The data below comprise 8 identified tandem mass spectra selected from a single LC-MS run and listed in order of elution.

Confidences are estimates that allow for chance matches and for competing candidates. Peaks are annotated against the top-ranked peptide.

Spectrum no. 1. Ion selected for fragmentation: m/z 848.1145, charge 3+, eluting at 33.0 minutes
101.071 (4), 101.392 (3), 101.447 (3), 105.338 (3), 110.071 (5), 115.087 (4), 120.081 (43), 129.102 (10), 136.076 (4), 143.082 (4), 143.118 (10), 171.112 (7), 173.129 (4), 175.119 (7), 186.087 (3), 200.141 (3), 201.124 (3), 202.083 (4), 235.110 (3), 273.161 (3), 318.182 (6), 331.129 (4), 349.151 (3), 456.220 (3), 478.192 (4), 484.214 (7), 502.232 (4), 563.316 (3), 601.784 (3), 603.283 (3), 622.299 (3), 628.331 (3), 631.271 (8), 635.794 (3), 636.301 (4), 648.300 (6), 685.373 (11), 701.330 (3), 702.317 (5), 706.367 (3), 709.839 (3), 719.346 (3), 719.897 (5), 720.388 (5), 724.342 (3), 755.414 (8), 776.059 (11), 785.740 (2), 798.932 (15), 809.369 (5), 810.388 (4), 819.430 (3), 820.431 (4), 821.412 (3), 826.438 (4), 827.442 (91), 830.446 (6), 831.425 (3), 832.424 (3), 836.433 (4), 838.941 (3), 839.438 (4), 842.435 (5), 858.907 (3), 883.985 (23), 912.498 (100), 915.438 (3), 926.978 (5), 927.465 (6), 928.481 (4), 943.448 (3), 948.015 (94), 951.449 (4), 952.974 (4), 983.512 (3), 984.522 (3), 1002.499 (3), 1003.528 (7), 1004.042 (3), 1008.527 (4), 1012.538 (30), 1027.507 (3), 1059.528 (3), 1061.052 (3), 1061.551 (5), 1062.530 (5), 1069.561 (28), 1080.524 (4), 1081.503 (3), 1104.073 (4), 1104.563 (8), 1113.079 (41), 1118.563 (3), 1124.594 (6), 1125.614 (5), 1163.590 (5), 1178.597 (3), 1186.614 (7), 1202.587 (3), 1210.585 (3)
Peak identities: 175.119 = y1+ +R, 719.897 = y14++, 798.932 = y16++ +SA, 827.442 = y17++ +G, 883.985 = y18++ +L, 912.498 = y19++ +G, 948.015 = y20++ +A, 1012.538 = y21++ +E, 1069.561 = y22++ +N, 1113.079 = y23++ +S, 1186.614 = y24++ +F, 171.112 = b2+ +GL, 318.182 = b3+ +F, 648.300 = b6+ +SNE, 1008.527 = y9-NH3+, 1003.528 = y21-H2O++, 1061.052 = y22-NH3++, 1104.073 = y23-H2O++, 1104.563 = y23-NH3++, 502.232 = b5-NH3+, 631.271 = b6-NH3+, 701.330 = b7-H2O+, 702.317 = b7-NH3+, 143.118 = a2+, 842.435 = precursor-NH3+++, 115.087 = AA-CO internal, 143.082 = AA internal, 202.083 = SN internal, 235.110 = FS internal, 349.151 = FSN internal, 478.192 = FSNE internal, 101.071 = immonium Q, 120.081 = immonium F, 1061.551 = y22-NH3++ isotope
Interpretation: GLFSNEAGLGSAAIASAAAQNRNPVR
Assignment confidence: 90%
Theoretical neutral mass: 2541.3048 Da
Organism: Akkermansia muciniphila

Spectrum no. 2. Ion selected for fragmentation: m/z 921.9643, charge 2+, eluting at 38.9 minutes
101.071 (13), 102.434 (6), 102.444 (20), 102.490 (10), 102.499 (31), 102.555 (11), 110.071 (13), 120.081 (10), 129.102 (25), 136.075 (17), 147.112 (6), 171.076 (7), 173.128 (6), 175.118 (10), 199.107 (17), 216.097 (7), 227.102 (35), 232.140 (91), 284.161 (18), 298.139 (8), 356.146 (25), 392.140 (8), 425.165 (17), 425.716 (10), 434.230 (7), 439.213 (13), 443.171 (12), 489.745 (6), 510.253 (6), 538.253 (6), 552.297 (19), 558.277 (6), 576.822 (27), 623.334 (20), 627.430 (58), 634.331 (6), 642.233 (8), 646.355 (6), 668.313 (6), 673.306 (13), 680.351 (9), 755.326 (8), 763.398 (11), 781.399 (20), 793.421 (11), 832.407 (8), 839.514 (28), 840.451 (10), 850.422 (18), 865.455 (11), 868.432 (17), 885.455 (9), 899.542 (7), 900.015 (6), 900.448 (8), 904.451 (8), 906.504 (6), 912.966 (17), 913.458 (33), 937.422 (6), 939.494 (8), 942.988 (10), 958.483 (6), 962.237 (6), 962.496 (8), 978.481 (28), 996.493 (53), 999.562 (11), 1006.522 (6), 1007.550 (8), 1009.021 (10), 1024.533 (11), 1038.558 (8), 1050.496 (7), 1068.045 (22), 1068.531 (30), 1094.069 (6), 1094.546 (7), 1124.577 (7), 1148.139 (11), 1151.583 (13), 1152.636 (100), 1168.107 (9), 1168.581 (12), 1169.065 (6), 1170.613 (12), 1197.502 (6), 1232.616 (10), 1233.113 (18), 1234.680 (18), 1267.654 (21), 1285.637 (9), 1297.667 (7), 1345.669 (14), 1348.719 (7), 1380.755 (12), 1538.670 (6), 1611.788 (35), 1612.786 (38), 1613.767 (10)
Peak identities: 175.118 = y1+ +R, 232.140 = y2+ +G, 646.355 = y6+, 793.421 = y7+ +F, 906.504 = y8+ +I, 1007.550 = y9+ +T, 1170.613 = y10+ +Y, 1285.637 = y11+ +D, 558.277 = b6+, 673.306 = b7+ +D, 937.422 = b9+ +YT, 1050.496 = b10+ +I, 1611.788 = b15+, 1612.786 = y14-NH3+, 129.102 = a2+, 912.966 = precursor-H2O++, 913.458 = precursor-NH3++, 120.081 = immonium F, 136.075 = immonium Y
Interpretation: GVGMGRDYTIFSLVDGR
Assignment confidence: 99%
Theoretical neutral mass: 1841.9094 Da
Organism: Akkermansia muciniphila
Likely interfering peptide: LGMHLAGTSQPEESISYFDEILDPSEPDPVRKK, charge 4, m/z 922.21; its peaks: 147.112 = y1+, 439.213 = b4+, 552.297 = b5+, 623.334 = b6+, 627.430 = y5+, 680.351 = b7+, 781.399 = b8+, 868.432 = b9+, 996.493 = b10+, 1152.636 = y10+, 1267.654 = y11+

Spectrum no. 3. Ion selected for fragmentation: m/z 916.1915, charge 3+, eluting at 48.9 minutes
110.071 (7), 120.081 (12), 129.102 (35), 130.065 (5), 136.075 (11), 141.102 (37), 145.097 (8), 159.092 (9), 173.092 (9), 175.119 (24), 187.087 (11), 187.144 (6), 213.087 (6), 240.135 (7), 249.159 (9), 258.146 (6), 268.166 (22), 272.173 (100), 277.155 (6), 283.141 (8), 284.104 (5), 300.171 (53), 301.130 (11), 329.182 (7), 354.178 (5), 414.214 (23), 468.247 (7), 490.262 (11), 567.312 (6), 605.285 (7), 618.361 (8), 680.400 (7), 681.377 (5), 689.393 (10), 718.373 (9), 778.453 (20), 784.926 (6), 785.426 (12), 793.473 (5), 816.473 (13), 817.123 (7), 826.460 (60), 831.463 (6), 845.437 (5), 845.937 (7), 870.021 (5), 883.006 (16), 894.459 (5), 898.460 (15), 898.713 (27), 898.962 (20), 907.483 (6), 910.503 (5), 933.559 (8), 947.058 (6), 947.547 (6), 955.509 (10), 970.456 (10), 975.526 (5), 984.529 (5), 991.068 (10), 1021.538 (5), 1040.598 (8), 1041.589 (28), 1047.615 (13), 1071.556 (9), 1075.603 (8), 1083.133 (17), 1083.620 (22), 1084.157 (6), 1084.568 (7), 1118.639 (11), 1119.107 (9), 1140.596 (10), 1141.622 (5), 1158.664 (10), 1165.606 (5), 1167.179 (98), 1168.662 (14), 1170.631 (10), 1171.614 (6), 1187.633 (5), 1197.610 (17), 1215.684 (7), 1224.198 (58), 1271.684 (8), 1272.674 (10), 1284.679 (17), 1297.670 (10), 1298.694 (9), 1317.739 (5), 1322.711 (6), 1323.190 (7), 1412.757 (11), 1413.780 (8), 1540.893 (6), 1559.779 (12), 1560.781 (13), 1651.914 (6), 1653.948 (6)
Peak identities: 175.119 = y1+ +R, 490.262 = y4+ +VTD, 605.285 = y5+ +D, 718.373 = y6+ +L, 831.463 = y7+ +L, 1041.589 = y9+ +PL, 1170.631 = y10+ +E, 1284.679 = y11+ +N, 1412.757 = y12+ +K, 1540.893 = y13+ +K, 1653.948 = y14+ +L, 933.559 = y16++ +VL, 991.068 = y17++ +D, 1047.615 = y18++ +L, 1083.133 = y19++ +A, 1118.639 = y20++ +A, 1167.179 = y21++ +P, 778.453 = y21+++, 1224.198 = y22++ +N, 816.473 = y22+++, 300.171 = b2+ +LW, 414.214 = b3+ +N, 1158.664 = y21-NH3++, 1215.684 = y22-NH3++, 1075.603 = b10-H2O+, 1317.739 = b12-NH3+, 272.173 = a2+, 910.503 = precursor-NH3+++, 240.135 = PAA internal, 283.141 = NPA internal, 301.130 = WN internal, 354.178 = NPAA internal, 468.247 = PAALD internal, 567.312 = PAALDV internal, 159.092 = immonium W
Interpretation: LWNPAALDVLLKKNEPLLLDVTDR
Assignment confidence: 99%
Theoretical neutral mass: 2745.5429 Da
Organism: Akkermansia muciniphila

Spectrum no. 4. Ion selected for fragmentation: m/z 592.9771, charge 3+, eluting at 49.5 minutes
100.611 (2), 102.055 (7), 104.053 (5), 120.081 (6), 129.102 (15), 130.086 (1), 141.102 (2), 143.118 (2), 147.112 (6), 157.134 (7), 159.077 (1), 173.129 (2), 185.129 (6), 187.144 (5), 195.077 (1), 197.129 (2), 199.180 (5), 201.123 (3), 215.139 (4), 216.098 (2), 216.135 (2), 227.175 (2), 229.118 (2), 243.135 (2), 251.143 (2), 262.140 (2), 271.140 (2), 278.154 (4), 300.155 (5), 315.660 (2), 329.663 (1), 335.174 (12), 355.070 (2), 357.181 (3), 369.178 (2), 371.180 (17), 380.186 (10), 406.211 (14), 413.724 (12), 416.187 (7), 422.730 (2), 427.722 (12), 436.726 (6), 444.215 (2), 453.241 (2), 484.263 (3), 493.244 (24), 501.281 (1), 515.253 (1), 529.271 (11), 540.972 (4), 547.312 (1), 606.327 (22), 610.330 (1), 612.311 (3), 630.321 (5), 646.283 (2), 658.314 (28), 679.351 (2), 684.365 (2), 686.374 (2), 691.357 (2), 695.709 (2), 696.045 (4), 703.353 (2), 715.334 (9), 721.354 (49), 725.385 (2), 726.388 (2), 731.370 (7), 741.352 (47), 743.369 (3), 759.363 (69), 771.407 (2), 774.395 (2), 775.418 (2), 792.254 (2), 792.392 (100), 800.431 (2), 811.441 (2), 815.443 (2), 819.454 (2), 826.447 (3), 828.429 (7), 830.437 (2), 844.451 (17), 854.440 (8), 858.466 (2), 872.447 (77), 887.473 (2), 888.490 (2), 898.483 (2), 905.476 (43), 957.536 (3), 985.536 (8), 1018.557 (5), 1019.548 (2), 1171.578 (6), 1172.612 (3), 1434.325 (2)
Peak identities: 147.112 = y1+ +K, 278.154 = y2+ +M, 335.174 = y3+ +G, 406.211 = y4+ +A, 493.244 = y5+ +S, 606.327 = y6+ +L, 721.354 = y7+ +D, 792.392 = y8+ +A, 905.476 = y9+ +L, 453.241 = y9++, 1018.557 = y10+ +L, 416.187 = b4+, 529.271 = b5+ +L, 658.314 = b6+ +E, 329.663 = b6++, 759.363 = b7+ +T, 380.186 = b7++, 872.447 = b8+ +L, 436.726 = b8++, 985.536 = b9+ +L, 129.102 = y1-H2O+, 130.086 = y1-NH3+, 887.473 = y9-H2O+, 741.352 = b7-H2O+, 371.180 = b7-H2O++, 854.440 = b8-H2O+, 427.722 = b8-H2O++, 484.263 = b9-H2O++, 501.281 = a5+, 630.321 = a6+, 731.370 = a7+, 844.451 = a8+, 957.536 = a9+, 157.134 = LA-CO internal, 159.077 = SA internal, 173.129 = LS-CO internal, 185.129 = LA internal, 187.144 = TL-CO internal, 197.129 = TL-H2O internal, 199.180 = LL-CO internal, 201.123 = LS internal, 215.139 = TL internal, 216.098 = SAG internal, 227.175 = LL internal, 229.118 = DL internal, 243.135 = LE internal, 300.155 = LAD internal, 102.055 = immonium E, 104.053 = immonium M
Interpretation: SRGDLETLLADLSAGMK
Assignment confidence: 99%
Theoretical neutral mass: 1775.9087 Da
Organism: Akkermansia muciniphila

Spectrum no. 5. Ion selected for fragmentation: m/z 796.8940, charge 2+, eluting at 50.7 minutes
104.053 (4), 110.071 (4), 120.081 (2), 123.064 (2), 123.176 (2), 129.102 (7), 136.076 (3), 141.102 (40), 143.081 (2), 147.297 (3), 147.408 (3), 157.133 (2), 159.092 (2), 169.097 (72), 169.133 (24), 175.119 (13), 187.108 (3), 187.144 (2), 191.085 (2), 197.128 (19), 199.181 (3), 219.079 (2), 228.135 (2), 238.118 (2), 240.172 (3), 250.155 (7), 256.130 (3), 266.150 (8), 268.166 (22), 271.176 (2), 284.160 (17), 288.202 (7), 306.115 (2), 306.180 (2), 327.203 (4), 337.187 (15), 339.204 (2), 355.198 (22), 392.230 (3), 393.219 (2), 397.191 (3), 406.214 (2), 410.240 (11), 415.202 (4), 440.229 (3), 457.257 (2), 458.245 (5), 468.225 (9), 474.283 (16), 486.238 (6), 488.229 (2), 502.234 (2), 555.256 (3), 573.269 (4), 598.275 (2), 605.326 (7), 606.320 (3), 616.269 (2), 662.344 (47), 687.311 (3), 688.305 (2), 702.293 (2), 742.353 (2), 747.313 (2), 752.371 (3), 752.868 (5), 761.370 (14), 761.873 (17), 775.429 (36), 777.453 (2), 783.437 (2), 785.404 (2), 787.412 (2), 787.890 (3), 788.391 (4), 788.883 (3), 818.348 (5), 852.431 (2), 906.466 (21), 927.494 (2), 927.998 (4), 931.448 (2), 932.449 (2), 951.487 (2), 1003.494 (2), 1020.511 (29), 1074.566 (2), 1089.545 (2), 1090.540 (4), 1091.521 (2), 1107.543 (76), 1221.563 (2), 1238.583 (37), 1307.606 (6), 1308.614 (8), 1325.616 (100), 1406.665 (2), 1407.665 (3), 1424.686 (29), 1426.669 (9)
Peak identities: 175.119 = y1+ +R, 288.202 = y2+ +L, 474.283 = y3+ +W, 605.326 = y4+ +M, 662.344 = y5+ +G, 775.429 = y6+ +L, 906.466 = y7+ +M, 1020.511 = y8+ +N, 1107.543 = y9+ +S, 1238.583 = y10+ +M, 1325.616 = y11+ +S, 1424.686 = y12+ +V, 761.370 = y13++ +P, 169.097 = b2+ +AP, 268.166 = b3+ +V, 355.198 = b4+ +S, 486.238 = b5+ +M, 573.269 = b6+ +S, 687.311 = b7+ +N, 818.348 = b8+ +M, 271.176 = y2-NH3+, 457.257 = y3-NH3+, 1221.563 = y10-NH3+, 1307.606 = y11-H2O+, 1406.665 = y12-H2O+, 1407.665 = y12-NH3+, 752.371 = y13-H2O++, 250.155 = b3-H2O+, 337.187 = b4-H2O+, 468.225 = b5-H2O+, 555.256 = b6-H2O+, 141.102 = a2+, 240.172 = a3+, 327.203 = a4+, 458.245 = a5+, 787.890 = precursor-H2O++, 169.133 = PV-CO internal, 187.108 = VS internal, 191.085 = SM-CO internal, 197.128 = PV internal, 219.079 = SM internal, 266.150 = PVS-H2O internal, 284.160 = PVS internal, 415.202 = PVSM internal, 488.229 = LGMW internal, 502.234 = PVSMS internal, 104.053 = immonium M, 159.092 = immonium W, 752.868 = y13-H2O++ isotope, 761.873 = y13++ isotope, 788.391 = precursor-H2O++ isotope, 1308.614 = y11-H2O+ isotope
Interpretation: APVSMSNMLGMWLR
Assignment confidence: 99%
Theoretical neutral mass: 1591.7673 Da
Organism: Akkermansia muciniphila

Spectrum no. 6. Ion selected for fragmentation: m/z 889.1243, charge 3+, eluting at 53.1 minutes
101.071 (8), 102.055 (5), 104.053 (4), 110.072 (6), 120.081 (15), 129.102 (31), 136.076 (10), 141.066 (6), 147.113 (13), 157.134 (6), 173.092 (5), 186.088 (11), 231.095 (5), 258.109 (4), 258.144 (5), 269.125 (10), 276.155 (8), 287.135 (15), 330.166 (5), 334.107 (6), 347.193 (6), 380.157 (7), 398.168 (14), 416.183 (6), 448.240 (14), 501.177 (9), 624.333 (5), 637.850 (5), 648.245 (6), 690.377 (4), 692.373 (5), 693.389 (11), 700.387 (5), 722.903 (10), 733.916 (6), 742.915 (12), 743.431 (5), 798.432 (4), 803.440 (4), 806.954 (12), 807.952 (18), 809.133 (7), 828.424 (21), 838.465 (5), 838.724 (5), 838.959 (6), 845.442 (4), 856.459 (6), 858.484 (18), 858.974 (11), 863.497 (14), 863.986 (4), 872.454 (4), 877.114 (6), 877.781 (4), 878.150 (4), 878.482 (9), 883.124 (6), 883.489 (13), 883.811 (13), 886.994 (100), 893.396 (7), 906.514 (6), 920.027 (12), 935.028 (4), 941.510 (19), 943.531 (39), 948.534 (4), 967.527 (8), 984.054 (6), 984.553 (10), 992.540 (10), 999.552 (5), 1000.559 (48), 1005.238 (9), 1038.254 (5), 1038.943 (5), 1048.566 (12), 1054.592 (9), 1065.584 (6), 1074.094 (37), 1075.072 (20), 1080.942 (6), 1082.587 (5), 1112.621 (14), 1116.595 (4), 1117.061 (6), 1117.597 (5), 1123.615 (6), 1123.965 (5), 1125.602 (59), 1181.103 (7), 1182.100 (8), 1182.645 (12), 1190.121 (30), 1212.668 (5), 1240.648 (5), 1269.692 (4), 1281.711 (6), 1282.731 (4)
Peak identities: 147.113 = y1+ +K, 276.155 = y2+ +E, 347.193 = y3+ +A, 448.240 = y4+ +T, 690.377 = y6+ +LE, 803.440 = y7+ +I, 637.850 = y11++, 722.903 = y13++ +GL, 807.952 = y15++ +GL, 858.484 = y16++ +T, 886.994 = y17++ +G, 943.531 = y18++ +L, 1000.559 = y19++ +N, 1074.094 = y20++ +F, 1125.602 = y21++ +C, 1190.121 = y22++ +E, 1240.648 = y23++ +T, 186.088 = b3+ +GGA, 287.135 = b4+ +T, 416.183 = b5+ +E, 893.396 = b9+, 129.102 = y1-H2O+, 258.144 = y2-H2O+, 330.166 = y3-NH3+, 878.482 = y17-NH3++, 935.028 = y18-NH3++, 1065.584 = y20-NH3++, 1116.595 = y21-H2O++, 1117.061 = y21-NH3++, 1181.103 = y22-H2O++, 269.125 = b4-H2O+, 398.168 = b5-H2O+, 501.177 = b6-H2O+, 648.245 = b7-H2O+, 883.124 = precursor-H2O+++, 173.092 = AT internal, 334.107 = TEC internal, 102.055 = immonium E, 120.081 = immonium F
Interpretation: GGATECFNLGTGLGLSVREILETAEK
Assignment confidence: 99%
Theoretical neutral mass: 2664.3429 Da
Organism: Akkermansia muciniphila

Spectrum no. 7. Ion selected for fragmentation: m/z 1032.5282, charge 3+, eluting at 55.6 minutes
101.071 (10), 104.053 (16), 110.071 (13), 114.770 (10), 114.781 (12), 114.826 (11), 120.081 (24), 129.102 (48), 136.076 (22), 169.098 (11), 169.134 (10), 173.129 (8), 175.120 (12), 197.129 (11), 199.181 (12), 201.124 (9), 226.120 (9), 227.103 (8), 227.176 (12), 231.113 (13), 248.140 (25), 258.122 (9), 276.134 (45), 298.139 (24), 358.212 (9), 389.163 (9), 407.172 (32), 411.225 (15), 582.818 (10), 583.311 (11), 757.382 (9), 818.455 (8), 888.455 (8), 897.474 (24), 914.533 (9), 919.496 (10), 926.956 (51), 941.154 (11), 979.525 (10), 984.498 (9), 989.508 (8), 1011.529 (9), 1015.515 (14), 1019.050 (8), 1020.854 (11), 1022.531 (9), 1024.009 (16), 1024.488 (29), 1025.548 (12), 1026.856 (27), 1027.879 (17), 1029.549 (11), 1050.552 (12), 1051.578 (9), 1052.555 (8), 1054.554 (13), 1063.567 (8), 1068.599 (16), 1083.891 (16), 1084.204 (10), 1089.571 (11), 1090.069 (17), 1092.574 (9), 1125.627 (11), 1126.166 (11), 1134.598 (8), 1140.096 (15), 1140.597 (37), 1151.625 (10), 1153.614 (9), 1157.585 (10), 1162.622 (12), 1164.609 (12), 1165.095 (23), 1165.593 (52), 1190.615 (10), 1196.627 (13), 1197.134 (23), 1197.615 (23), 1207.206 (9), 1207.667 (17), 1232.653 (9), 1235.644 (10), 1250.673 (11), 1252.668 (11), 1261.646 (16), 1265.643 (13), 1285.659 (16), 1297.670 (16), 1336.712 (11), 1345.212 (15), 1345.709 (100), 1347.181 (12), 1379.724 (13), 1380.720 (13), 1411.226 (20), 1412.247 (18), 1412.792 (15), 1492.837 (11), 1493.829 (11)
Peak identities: 1050.552 = y10+, 1250.673 = y12+ +TV, 1379.724 = y13+ +E, 1089.571 = y21++, 1140.096 = y22++ +T, 1196.627 = y23++ +L, 1345.212 = y26++ +PAE, 276.134 = b2+ +QF, 407.172 = b3+ +M, 129.102 = y1-H2O+, 1232.653 = y12-H2O+, 1252.668 = y24-NH3++, 1336.712 = y26-NH3++, 258.122 = b2-H2O+, 389.163 = b3-H2O+, 101.071 = a1+, 248.140 = a2+, 1026.856 = precursor-NH3+++, 298.139 = PAE internal, 411.225 = PAEL internal, 583.311 = PAELTA internal, 104.053 = immonium M, 120.081 = immonium F, 1090.069 = y21++ isotope, 1140.597 = y22++ isotope, 1197.134 = y23++ isotope, 1380.720 = y13+ isotope
Interpretation: QFMPAELTAEETAAILETVMKETGASAKK
Assignment confidence: 90%
Theoretical neutral mass: 3094.5566 Da
Organism: Akkermansia muciniphila

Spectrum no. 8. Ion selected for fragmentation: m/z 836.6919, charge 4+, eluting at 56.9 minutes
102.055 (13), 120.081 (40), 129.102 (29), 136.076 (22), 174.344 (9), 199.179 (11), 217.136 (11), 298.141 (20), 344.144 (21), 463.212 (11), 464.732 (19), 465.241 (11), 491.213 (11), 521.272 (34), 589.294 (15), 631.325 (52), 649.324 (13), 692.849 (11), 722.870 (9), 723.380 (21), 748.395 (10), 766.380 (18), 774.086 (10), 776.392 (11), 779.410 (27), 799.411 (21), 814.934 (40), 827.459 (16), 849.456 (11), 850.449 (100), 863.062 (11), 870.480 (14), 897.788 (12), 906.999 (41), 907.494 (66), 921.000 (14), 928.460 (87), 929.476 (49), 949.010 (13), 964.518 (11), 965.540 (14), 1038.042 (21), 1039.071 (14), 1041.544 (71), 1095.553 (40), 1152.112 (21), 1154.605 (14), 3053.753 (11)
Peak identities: 589.294 = y5+, 722.870 = y12++, 779.410 = y13++ +L, 814.934 = y14++ +A, 850.449 = y15++ +A, 906.999 = y16++ +I, 1038.042 = y18++ +DF, 1095.553 = y19++ +D, 1152.112 = y20++ +L, 631.325 = b5+, 799.411 = b7+ +PA, 928.460 = b8+ +E, 464.732 = b8++, 1041.544 = b9+ +I, 521.272 = b9++, 1154.605 = b10+ +L, 692.849 = b12++ +DD, 766.380 = b13++ +F, 298.141 = PAE internal, 344.144 = LDD internal, 491.213 = LDDF internal, 102.055 = immonium E, 120.081 = immonium F, 907.494 = y16++ isotope
Interpretation: DRIM(+15.99)VPAEILDDFIAALQDIRETLKQQGE
Assignment confidence: 90%
Theoretical neutral mass: 3342.7130 Da
Organism: Akkermansia muciniphila

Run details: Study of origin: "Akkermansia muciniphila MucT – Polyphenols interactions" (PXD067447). The sample derives from Akkermansia muciniphila ATCC BAA-835. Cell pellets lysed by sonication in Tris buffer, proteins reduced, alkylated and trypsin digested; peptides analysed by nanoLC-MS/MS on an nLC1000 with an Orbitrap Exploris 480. Sample details: strain: MucT (ATCC BAA-835); material: cells; medium: basal medium; treatment: vehicle control; time: 12 h. The peptides result from digestion with trypsin. Instrument used: Orbitrap Exploris 480. Fragmentation used: HCD.